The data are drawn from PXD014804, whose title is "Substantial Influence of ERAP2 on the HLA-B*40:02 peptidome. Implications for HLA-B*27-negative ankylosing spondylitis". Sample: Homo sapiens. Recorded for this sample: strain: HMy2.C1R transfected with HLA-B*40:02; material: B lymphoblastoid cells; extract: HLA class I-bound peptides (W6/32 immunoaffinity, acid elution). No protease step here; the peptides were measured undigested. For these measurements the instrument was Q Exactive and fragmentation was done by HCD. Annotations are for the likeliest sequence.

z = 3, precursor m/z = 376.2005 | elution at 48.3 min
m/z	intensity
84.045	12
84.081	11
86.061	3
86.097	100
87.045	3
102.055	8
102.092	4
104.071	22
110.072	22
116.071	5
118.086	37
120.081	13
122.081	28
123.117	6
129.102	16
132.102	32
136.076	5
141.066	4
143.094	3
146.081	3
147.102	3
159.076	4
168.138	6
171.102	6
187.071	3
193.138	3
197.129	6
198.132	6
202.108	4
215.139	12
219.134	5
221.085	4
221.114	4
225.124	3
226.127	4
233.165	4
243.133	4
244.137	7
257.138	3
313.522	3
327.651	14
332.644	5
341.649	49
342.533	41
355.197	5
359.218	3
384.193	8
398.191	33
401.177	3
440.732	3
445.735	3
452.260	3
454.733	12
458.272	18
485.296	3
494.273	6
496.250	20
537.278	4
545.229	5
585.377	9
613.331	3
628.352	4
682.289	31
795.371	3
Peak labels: y1 +V 118.086, y2 +T 219.134, b3 +RED 401.177, b5 +GS 545.229, b6 +H 682.289, b6^2 341.649, b7 +I 795.371, b7^2 398.191, b8^2 +L 454.733, b6-H2O^2 332.644, b9-H2O^2 496.250, internal LT-H2O 197.129, internal LT 215.139, immonium E-H2O 84.045, immonium L/I 86.097, immonium E 102.055, immonium H 110.072
Match: REDGSHILTV - almost certain
Share of listed intensity explained: 51%
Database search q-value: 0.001
Source protein: DmX-like protein 1 (DMXL1, Q9Y485)
Residues: 1147-1156
Order taken from the database: R1-D3, G4-S5